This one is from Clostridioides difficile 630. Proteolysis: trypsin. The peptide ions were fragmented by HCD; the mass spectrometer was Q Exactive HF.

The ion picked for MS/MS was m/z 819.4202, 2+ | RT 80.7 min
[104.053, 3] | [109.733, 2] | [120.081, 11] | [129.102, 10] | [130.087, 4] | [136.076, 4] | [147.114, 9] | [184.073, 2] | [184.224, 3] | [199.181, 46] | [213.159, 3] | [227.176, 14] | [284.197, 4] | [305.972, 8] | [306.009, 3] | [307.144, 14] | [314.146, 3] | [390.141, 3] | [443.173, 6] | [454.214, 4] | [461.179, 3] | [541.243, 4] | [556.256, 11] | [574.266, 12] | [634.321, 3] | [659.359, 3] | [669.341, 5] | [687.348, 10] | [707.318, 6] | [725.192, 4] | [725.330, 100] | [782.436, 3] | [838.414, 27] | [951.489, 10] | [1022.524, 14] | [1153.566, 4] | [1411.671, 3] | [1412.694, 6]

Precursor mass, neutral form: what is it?
The m/z less the proton mass (1.00728), all multiplied by 2, is 1636.826 Da.

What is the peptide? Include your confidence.
#1 IIGSGGMAIIPSSFC(cam)K, 0.99

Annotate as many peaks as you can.
104.053 imm(M), 120.081 imm(F), 129.102 y1-18, 130.087 y1-17, 147.114 y1, 199.181 a2, 227.176 b2, 284.197 b3, 307.144 y2, 454.214 y3, 541.243 y4, 634.321 y12^2, 659.359 a8, 669.341 b8-18, 687.348 b8, 707.318 y6-18, 725.330 y6, 838.414 y7, 951.489 y8, 1022.524 y9, 1153.566 y10, 1411.671 y14

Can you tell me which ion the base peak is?
It is y6 at m/z 725.330: the last 6 residues (PSSFCK), charge 1+.

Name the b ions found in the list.
b2, b3 and b8.